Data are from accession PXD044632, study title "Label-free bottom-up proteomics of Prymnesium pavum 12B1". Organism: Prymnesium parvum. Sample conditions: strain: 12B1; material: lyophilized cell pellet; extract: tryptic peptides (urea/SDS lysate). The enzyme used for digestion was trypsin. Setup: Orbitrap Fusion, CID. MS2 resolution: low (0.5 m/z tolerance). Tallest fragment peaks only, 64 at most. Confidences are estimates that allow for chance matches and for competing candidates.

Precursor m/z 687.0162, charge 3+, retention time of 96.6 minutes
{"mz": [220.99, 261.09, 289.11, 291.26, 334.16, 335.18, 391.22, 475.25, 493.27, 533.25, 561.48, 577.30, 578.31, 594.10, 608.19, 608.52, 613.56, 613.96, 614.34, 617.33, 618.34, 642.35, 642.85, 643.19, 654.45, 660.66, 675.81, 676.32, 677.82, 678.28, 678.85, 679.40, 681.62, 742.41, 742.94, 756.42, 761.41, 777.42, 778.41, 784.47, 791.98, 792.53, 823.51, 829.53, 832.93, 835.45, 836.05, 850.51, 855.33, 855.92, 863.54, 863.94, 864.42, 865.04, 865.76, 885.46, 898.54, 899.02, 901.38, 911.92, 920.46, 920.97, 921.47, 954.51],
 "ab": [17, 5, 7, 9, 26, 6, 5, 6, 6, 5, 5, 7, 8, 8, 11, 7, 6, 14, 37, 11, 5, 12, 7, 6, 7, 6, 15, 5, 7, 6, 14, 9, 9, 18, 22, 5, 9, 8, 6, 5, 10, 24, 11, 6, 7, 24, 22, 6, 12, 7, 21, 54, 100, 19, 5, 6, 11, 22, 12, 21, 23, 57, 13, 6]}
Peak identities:
mz,ion
220.99,b2
291.26,y3
334.16,b3
391.22,b4
475.25,y5
577.30,b6
578.31,y12(2+)
777.42,b8
863.54,y19(2+)
920.46,y20(2+)
Likeliest peptide: GYLGSVEAGAAHDATAIIASGK
Posterior probability: 98%
Alternative assignments: -
Modifications: none | Molecular formula: C89H143N25O31 | Monoisotopic mass: 2058.0382 Da | Mass error: -5.5 ppm | Share of listed intensity explained: 15% | Cleavages seen: 8 of 21 | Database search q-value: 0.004 | Protein: S-formylglutathione hydrolase (AB1Y20_017580, A0AB34JN16) | Location: 930-951 | Organism: Prymnesium parvum | Precursor neutral mass: 2058.027 Da | Residues whose order the peaks leave open: G1-Y2, S5-V6, E7-A8, G9-A10, A11-I17, I18-A19, S20-K22